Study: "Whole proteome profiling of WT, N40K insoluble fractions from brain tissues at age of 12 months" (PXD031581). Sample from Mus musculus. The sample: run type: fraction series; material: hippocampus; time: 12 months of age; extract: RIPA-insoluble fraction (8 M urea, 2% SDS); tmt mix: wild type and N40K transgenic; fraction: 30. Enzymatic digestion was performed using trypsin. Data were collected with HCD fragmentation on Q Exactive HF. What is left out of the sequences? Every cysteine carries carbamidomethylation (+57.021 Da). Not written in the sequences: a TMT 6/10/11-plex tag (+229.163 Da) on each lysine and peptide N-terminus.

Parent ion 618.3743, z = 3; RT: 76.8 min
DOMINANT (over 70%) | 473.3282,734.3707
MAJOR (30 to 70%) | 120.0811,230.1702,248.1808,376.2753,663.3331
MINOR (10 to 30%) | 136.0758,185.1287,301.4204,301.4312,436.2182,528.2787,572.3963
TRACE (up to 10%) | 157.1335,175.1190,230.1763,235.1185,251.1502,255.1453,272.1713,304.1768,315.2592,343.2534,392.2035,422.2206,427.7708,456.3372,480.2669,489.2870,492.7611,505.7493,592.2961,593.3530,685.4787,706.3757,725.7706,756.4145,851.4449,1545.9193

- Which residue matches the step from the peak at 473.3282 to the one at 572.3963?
  Subtraction gives 99.0681, which matches the residue mass of valine (V) (99.0684).

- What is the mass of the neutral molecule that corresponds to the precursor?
  1852.101 Da, calculated as (m/z − 1.00728) × 3.

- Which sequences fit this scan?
  CTTAAHLALLVPK, 0.99

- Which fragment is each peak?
  473.3282: y2
734.3707: b5
230.1702: whole tag
376.2753: y1
663.3331: b4
436.2182: b6++
185.1287: LA internal
528.2787: b8++
572.3963: y3
706.3757: a5
592.2961: b3
685.4787: y4
492.7611: b7++
251.1502: HL internal
157.1335: LA-CO internal

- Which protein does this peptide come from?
  Solute carrier family 12 member 4 (Slc12a4, Q9JIS8), residues 817 to 829.

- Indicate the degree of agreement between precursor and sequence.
  The theoretical value, m/z 618.3743, yields a relative error of 0.0 ppm.